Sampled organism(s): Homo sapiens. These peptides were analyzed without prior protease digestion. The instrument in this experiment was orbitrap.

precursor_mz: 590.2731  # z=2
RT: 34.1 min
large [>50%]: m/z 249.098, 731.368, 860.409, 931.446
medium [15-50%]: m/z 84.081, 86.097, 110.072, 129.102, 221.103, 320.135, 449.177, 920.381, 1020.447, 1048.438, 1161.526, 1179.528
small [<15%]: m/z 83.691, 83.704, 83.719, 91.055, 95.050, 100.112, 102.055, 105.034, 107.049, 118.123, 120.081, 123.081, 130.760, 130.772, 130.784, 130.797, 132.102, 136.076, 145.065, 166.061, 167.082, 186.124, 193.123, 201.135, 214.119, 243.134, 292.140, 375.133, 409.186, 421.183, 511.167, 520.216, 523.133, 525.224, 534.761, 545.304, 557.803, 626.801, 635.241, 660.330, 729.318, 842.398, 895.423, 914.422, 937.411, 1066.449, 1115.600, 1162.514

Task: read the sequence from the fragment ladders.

The neutral mass calculated from the precursor m/z 590.2731 and charge 2+ is 1178.532 Da.

y-ion series, C-terminus onward, starting at 19.018 (water plus a proton):
y1 132.102: +113.084 = L/I
y? 545.304: +413.202 = unidentified residues
y? 660.330: +115.026 = D
y? 731.368: +71.038 = A
y? 860.409: +129.041 = E
y? 931.446: +71.037 = A
Gap from the last y ion to MH+: 248.09 = a gap consistent with M(+15.99) + T

b ladder (N-terminus first), start = proton (1.007):
b2 249.098: +248.091 = a gap consistent with M(+15.99) + T
b3 320.135: +71.037 = A
b4 449.177: +129.042 = E
b5 520.216: +71.039 = A
b6 635.241: +115.025 = D
b8 920.381: +285.140 = a gap consistent with E + R, or V + W
b9 1048.438: +128.057 = Q
Difference between MH+ less water and the last b ion: 113.09 = L/I

So far the sequence reads [gap 248.091]AEAD[gap 285.140]QL, with masses in place of the unread parts. Read L as L or I.

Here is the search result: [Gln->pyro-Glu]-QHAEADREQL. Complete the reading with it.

- [Gln->pyro-Glu]-QH: calculated 248.091, observed 248.091
- RE: calculated 285.144, observed 285.140
Total: 1178.532 Da calculated, 1178.532 Da from the precursor.

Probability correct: 99%
Peak identities:
ion	m/z
b2	249.10
y8	931.45
y7	860.41
y6	731.37
b3	320.14
a2	221.10
b9	1048.44
b4	449.18
imm. H	110.07
imm. L/I	86.10
a9	1020.45
b8	920.38
y5	660.33
y4	545.30
y7-H2O	842.40
y8-NH3	914.42
b5	520.22
a4	421.18
y9++	534.76
y2-NH3	243.13
a3	292.14
imm. E	102.06
y1	132.10
int. HAEA	409.19
b6	635.24